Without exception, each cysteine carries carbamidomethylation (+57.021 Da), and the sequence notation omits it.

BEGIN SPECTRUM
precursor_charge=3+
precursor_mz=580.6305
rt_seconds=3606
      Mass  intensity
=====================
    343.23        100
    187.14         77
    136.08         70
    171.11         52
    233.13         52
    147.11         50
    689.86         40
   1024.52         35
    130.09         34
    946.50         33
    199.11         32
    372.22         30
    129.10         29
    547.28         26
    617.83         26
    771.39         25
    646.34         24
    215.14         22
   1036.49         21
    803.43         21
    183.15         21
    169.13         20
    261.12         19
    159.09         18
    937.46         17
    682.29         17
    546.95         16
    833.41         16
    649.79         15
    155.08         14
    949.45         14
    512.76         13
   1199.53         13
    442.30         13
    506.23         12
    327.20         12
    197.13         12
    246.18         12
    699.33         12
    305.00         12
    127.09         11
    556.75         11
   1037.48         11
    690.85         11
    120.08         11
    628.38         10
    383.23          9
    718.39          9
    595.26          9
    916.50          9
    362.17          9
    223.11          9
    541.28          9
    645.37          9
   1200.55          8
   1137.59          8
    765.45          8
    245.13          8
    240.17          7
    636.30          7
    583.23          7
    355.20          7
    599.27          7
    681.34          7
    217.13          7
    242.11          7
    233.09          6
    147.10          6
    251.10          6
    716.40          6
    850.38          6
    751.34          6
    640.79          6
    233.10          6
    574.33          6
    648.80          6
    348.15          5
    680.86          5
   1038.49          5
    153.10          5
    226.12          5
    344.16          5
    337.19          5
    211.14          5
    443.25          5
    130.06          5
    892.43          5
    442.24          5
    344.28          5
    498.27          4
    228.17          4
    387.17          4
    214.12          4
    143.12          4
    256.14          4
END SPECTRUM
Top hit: TPYSGPLSGDHWVPVK
Est. probability: 0.99
Next best: -
PTMs: none
Elemental formula: C81H118N20O23
Backbone bonds with an ion: 13 of 15
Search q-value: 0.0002
Measured neutral mass: 1738.870 Da
Residues the ladder does not order: S8-D10
Peak identities: 147.11 is y(1), 246.18 is y(2), 343.23 is y(3), 442.30 is y(4), 628.38 is y(5), 765.45 is y(6), 383.23 is y(6)(2+), 1024.52 is y(9), 512.76 is y(9)(2+), 1137.59 is y(10), 617.83 is y(11)(2+), 646.34 is y(12)(2+), 689.86 is y(13)(2+), 771.39 is y(14)(2+), 546.95 is y(15)(3+), 199.11 is b(2), 362.17 is b(3), 506.23 is b(5), 556.75 is b(11)(2+), 649.79 is b(12)(2+), 699.33 is b(13)(2+), 129.10 is y(1)-H2O, 130.09 is y(1)-NH3, 228.17 is y(2)-H2O, 680.86 is y(13)-H2O(2+), 681.34 is y(13)-NH3(2+), 344.16 is b(3)-H2O, 640.79 is b(12)-H2O(2+), 171.11 is a(2), 127.09 is internal-GP-CO, 155.08 is internal-GP, 169.13 is internal-VP-CO, 183.15 is internal-PL-CO, 197.13 is internal-VP, 211.14 is internal-PL, 223.11 is internal-YS-CO, 233.09 is internal-YS-H2O, 233.13 is internal-PY-CO, 242.11 is internal-SGP, 251.10 is internal-YS, 261.12 is internal-PY, 348.15 is internal-PYS, 355.20 is internal-SGPL, 136.08 is Imm-Y, 159.09 is Imm-W, 547.28 is y(15)(3+)+i
Further peaks fit a co-eluting peptide: FPISAAGAASLR [z=2] - 245.13 is b(2), 574.33 is y(6), 645.37 is y(7), 716.40 is y(8), 803.43 is y(9)

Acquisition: The protein sample was treated with trypsin for digestion. Data were collected with HCD fragmentation on Q Exactive HF-X.